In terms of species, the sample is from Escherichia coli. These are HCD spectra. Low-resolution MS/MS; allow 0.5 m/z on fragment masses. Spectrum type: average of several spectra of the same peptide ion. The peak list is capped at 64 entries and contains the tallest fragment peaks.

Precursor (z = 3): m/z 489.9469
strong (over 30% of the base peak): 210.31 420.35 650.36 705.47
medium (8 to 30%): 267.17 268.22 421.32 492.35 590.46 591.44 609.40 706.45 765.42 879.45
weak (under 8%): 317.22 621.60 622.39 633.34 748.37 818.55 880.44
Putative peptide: LAHEAQLDVAPL[+6.0201]GK
Est. probability: 90%
Next best: n/a
Modified residues: a heavy SILAC label on L12 | Elemental formula: C59[13C]6H108N18O20 | Share of listed intensity explained: 68% | Bond coverage: 4 of 13 | Stretches of unproven order: L1-Q6, V9-A10, P11-K14
Fragment assignments: {"y4": 420.35, "y4 isotope": 421.32, "y6": 590.46, "y6 isotope": 591.44, "a6": 622.39, "b6": 650.36, "y7": 705.47, "y7 isotope": 706.45, "y8": 818.55}